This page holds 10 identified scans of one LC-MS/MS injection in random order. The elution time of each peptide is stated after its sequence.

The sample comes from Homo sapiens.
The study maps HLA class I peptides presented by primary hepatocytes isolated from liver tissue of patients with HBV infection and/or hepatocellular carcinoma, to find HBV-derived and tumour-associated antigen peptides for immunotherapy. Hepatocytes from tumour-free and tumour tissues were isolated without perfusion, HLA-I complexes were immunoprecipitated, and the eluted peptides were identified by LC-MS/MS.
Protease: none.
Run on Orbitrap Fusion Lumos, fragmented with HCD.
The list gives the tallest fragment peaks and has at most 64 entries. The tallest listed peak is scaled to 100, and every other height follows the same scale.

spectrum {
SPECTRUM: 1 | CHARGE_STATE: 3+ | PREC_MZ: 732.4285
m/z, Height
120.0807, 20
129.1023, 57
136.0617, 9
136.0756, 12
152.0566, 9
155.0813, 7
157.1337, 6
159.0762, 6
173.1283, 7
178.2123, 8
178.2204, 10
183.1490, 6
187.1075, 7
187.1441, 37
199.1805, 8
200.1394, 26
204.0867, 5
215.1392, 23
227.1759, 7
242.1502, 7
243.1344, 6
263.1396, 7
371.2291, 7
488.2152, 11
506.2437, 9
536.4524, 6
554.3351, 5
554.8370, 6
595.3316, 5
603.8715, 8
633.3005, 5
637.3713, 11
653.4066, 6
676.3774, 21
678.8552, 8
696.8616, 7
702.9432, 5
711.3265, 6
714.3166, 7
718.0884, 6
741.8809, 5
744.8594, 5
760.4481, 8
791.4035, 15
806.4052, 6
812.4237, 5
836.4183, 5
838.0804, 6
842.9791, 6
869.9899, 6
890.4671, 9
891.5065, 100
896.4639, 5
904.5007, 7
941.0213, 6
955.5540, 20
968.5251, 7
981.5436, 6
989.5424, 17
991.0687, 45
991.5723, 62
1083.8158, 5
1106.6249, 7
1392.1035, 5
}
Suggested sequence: TLAKPNIRNVVVVDGVRTPF (very strong, 99%)
Assignments:
y2+	263.1396
y6+	676.3774
y7+	791.4035
y8+	890.4671
y9+	989.5424
y15++	842.9791
y16++	891.5065
y17++	955.5540
y17+++	637.3713
y18++	991.0687
b2+	215.1392
b10++	554.3351
b11++	603.8715
b12++	653.4066
b13++	702.9432
b14++	760.4481
b9-NH3+	991.5723
a2+	187.1441
int. AK	200.1394
int. PNIRN	595.3316
immonium F	120.0807
b10++ isotope	554.8370
Elution time: 68.4 minutes

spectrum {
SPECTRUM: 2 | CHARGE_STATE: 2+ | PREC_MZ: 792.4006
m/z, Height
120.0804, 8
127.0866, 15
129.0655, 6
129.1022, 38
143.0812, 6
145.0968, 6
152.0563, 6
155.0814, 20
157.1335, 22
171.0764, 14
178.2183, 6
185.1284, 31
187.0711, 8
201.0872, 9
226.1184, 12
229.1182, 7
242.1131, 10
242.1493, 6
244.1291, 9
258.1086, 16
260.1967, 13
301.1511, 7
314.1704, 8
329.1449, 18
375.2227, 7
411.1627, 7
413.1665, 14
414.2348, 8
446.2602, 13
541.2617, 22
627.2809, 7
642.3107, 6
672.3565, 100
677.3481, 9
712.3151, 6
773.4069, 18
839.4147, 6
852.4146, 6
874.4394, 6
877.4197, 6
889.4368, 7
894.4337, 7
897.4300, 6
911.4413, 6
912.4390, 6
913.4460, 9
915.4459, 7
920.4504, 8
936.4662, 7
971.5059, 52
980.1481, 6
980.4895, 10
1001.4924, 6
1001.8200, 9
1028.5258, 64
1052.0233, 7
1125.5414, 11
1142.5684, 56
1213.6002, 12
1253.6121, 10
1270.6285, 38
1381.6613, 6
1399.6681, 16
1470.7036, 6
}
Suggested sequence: IAEGANGPTTPEADKI (very strong, 99%)
Assignments:
y2+	260.1967
y3+	375.2227
y4+	446.2602
y6+	672.3565
y7+	773.4069
y9+	971.5059
y10+	1028.5258
y11+	1142.5684
y12+	1213.6002
y13+	1270.6285
y14+	1399.6681
y15+	1470.7036
b2+	185.1284
b3+	314.1704
b10+	912.4390
y11-NH3+	1125.5414
y14-H2O+	1381.6613
b10-H2O+	894.4337
a2+	157.1335
int. GP-CO	127.0866
int. GA	129.0655
int. GP	155.0814
int. EG	187.0711
int. AE	201.0872
int. DK	244.1291
int. AEG	258.1086
int. AEGA	329.1449
int. PEAD	413.1665
int. PEADK	541.2617
Elution time: 45.3 minutes

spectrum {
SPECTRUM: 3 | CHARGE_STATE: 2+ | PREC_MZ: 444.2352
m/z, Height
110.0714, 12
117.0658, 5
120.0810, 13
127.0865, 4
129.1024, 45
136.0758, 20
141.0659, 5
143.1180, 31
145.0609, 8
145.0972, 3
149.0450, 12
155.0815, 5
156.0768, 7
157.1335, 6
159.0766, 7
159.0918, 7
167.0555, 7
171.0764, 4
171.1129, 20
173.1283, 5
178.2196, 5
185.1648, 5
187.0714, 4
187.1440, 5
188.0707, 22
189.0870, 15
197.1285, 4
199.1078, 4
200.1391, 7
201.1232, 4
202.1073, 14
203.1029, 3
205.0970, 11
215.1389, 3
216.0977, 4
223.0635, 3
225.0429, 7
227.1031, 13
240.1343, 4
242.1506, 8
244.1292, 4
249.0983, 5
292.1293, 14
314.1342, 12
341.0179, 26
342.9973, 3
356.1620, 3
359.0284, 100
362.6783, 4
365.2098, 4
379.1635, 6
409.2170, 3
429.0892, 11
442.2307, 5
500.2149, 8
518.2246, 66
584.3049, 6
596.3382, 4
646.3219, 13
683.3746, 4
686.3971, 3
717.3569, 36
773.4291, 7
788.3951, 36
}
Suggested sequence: VAAKPESW (very strong, 99%)
Assignments:
y1+	205.0970
y2+	292.1293
y4+	518.2246
y5+	646.3219
y6+	717.3569
y7+	788.3951
b2+	171.1129
b3+	242.1506
b6+	596.3382
b7+	683.3746
y4-H2O+	500.2149
a2+	143.1180
int. PES	314.1342
int. KPES	442.2307
immonium W	159.0918
Elution time: 40.4 minutes

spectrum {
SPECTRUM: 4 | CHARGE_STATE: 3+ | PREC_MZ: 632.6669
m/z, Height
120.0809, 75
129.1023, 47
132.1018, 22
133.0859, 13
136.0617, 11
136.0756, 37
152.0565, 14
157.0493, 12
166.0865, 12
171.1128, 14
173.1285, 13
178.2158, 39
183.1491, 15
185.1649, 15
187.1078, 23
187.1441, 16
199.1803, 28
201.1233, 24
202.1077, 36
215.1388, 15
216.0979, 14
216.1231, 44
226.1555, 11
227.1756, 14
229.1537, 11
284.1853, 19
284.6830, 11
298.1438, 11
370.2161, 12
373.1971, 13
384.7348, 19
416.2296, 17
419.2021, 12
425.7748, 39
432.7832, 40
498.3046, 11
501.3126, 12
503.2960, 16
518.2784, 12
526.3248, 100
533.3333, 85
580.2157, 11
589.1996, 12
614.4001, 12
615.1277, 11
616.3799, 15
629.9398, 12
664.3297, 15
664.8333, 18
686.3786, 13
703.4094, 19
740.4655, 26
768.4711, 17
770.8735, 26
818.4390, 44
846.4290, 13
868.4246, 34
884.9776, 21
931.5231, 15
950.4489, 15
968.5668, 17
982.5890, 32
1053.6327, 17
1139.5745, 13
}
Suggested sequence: KDFTATFGPLDSLNTRL (very strong, 99%)
Assignments:
y1+	132.1018
y4+	503.2960
y5+	616.3799
y6+	703.4094
y7+	818.4390
y8+	931.5231
b6+	664.3297
b8+	868.4246
y6-NH3+	686.3786
immonium F	120.0809
Elution time: 78.3 minutes

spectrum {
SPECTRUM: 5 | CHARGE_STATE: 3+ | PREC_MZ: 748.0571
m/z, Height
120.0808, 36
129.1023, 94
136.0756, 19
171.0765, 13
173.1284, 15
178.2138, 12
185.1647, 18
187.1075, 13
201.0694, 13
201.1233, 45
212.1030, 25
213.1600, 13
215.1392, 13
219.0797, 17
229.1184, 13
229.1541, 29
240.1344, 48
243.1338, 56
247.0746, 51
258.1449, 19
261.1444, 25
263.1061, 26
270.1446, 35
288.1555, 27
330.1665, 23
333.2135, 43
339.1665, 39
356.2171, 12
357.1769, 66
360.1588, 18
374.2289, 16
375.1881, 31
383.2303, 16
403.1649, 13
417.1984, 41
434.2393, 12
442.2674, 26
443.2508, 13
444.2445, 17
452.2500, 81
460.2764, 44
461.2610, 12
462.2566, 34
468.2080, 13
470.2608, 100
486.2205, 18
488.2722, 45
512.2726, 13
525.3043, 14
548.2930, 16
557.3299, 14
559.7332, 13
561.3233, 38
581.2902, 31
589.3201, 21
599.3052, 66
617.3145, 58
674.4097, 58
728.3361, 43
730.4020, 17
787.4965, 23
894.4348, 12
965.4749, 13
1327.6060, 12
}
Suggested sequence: MDLSTKAFAM[+15.9949]TNQILVEKSV (very strong, 99%)
Assignments:
y3+	333.2135
y4+	462.2566
y5+	561.3233
y6+	674.4097
y7+	787.4965
b2+	247.0746
b3+	360.1588
b8+	894.4348
b9+	965.4749
b12+	1327.6060
b13++	728.3361
y2-H2O+	187.1075
y4-H2O+	444.2445
a2+	219.0797
int. DLST	417.1984
immonium F	120.0808
Elution time: 71.1 minutes

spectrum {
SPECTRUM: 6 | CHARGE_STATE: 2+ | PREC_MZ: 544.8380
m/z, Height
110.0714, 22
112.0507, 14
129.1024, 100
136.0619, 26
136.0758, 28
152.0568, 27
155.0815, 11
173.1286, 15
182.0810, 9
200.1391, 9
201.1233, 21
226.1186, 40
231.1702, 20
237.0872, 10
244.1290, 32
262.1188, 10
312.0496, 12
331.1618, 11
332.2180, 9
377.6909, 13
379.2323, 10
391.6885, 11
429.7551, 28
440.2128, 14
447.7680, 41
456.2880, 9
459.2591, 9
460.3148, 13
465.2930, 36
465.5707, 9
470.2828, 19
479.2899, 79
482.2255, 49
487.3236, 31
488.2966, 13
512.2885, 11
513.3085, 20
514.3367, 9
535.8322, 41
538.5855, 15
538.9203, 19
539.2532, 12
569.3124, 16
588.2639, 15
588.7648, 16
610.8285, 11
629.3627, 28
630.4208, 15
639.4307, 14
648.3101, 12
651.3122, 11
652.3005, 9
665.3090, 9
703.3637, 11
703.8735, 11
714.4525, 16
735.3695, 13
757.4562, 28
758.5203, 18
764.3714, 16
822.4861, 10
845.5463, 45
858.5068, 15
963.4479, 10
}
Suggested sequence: DKSKAVKTVL (very strong, 99%)
Assignments:
y2+	231.1702
y3+	332.2180
y4+	460.3148
y6+	630.4208
y7+	758.5203
y8+	845.5463
y9++	487.3236
b2+	244.1290
b3+	331.1618
b4+	459.2591
b6+	629.3627
b7+	757.4562
b7++	379.2323
b8+	858.5068
b8++	429.7551
b9++	479.2899
b2-H2O+	226.1186
b5-H2O+	512.2885
b9-H2O++	470.2828
p-H2O++	535.8322
Elution time: 30.8 minutes

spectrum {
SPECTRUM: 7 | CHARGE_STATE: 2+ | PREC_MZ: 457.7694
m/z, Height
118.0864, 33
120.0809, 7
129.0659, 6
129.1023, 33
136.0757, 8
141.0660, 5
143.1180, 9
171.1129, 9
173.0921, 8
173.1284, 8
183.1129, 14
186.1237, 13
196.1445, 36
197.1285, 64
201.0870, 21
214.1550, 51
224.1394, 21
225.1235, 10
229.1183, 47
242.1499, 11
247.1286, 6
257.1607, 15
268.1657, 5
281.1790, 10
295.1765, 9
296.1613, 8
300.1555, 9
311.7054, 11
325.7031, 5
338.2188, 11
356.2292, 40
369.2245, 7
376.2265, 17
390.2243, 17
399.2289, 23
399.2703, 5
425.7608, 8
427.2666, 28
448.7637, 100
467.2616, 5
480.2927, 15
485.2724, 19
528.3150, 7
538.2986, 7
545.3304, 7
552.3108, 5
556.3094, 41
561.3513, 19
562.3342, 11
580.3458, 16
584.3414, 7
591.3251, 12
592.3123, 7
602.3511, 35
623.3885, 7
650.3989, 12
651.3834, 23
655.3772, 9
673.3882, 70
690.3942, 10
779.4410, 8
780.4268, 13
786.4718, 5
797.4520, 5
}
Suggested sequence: QLAGKVAEV (very strong, 99%)
Assignments:
y1+	118.0864
y2+	247.1286
y5+	545.3304
y6+	602.3511
y7+	673.3882
y8+	786.4718
b2+	242.1499
b8+	797.4520
b8++	399.2289
y2-H2O+	229.1183
y3-H2O+	300.1555
y6-H2O+	584.3414
y7-H2O+	655.3772
b2-H2O+	224.1394
b2-NH3+	225.1235
b3-H2O+	295.1765
b3-NH3+	296.1613
b5-H2O+	480.2927
b6-NH3+	580.3458
b7-H2O+	650.3989
b7-NH3+	651.3834
b7-H2O++	325.7031
b8-H2O+	779.4410
b8-NH3+	780.4268
b8-H2O++	390.2243
a2+	214.1550
p-H2O++	448.7637
int. AG	129.0659
int. VA-CO	143.1180
int. VA	171.1129
int. AE-CO	173.0921
int. GK	186.1237
int. AE	201.0870
int. AGK	257.1607
int. AGKV	356.2292
Elution time: 40.5 minutes

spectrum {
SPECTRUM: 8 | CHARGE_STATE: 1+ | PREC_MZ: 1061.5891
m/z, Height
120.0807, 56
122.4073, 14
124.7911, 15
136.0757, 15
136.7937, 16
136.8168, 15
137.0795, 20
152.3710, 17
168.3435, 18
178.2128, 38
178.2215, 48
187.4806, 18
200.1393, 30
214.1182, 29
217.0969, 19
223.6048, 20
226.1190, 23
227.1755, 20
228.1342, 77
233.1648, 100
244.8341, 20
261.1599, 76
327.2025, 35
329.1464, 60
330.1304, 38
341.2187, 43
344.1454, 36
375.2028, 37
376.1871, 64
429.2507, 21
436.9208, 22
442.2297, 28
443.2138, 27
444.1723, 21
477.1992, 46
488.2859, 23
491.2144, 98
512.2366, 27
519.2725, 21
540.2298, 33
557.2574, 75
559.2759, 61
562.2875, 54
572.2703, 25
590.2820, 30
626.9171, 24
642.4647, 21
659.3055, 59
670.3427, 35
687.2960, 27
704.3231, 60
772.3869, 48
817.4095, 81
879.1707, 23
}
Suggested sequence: FLDDVNLIL (very strong, 99%)
Assignments:
b2+	261.1599
b3+	376.1871
b4+	491.2144
b5+	590.2820
b6+	704.3231
b7+	817.4095
y2-H2O+	227.1755
b5-H2O+	572.2703
b6-NH3+	687.2960
a2+	233.1648
a5+	562.2875
int. VNL	327.2025
int. DVN	329.1464
int. DDV	330.1304
int. NLI	341.2187
int. LDD	344.1454
int. DVNL	442.2297
int. LDDV	443.2138
int. DDVN	444.1723
immonium F	120.0807
Elution time: 98.6 minutes

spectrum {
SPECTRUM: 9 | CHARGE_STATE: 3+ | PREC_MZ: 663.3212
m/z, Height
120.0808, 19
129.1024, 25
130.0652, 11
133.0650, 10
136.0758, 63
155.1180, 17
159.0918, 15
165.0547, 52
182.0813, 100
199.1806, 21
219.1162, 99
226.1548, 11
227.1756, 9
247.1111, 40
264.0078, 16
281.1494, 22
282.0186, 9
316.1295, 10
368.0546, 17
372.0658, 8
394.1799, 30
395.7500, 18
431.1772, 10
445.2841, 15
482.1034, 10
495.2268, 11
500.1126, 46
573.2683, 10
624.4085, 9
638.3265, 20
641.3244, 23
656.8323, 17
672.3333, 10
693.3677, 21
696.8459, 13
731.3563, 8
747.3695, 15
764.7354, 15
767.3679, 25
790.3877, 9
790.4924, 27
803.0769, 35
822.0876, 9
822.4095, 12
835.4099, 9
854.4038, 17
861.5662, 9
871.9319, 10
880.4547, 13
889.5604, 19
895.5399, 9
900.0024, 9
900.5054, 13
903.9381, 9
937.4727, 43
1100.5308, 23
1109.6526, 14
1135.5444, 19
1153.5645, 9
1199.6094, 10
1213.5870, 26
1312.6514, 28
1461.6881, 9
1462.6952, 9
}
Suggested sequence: M[+15.9949]VFTPKDGSGVKEWEVY (very strong, 99%)
Assignments:
y1+	182.0813
y2+	281.1494
y13++	747.3695
b2+	247.1111
b3+	394.1799
b4+	495.2268
b7+	835.4099
b11+	1135.5444
b13++	696.8459
b15++	854.4038
b16++	903.9381
a2+	219.1162
int. KEWE	573.2683
immonium F	120.0808
immonium Y	136.0758
immonium W	159.0918
Elution time: 62.3 minutes

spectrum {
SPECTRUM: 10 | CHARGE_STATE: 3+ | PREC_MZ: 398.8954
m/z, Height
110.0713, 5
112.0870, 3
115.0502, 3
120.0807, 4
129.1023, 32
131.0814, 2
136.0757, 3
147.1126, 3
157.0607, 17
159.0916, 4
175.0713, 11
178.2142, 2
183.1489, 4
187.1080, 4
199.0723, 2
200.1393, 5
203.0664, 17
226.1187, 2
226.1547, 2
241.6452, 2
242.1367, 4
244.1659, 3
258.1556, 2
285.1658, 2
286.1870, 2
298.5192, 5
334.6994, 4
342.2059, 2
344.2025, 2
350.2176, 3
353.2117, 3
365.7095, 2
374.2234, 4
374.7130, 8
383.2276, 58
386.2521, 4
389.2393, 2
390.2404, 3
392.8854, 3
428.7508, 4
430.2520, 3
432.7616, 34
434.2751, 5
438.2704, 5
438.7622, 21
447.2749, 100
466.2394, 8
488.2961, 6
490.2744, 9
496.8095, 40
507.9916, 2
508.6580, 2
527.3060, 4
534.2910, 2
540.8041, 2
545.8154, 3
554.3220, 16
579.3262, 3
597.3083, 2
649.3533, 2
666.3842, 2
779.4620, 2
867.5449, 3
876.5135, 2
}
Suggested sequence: SDVPIRHSRK (very strong, 99%)
Assignments:
y1+	147.1126
y4+	527.3060
y5++	342.2059
y7++	447.2749
y7+++	298.5192
y8++	496.8095
y9++	554.3220
b2+	203.0664
y1-H2O+	129.1023
y2-NH3+	286.1870
y5-NH3+	666.3842
y6-NH3+	779.4620
y7-NH3+	876.5135
y7-H2O++	438.2704
y7-NH3++	438.7622
y8-NH3++	488.2961
a2+	175.0713
immonium H	110.0713
immonium R-NH3	112.0870
Elution time: 22.8 minutes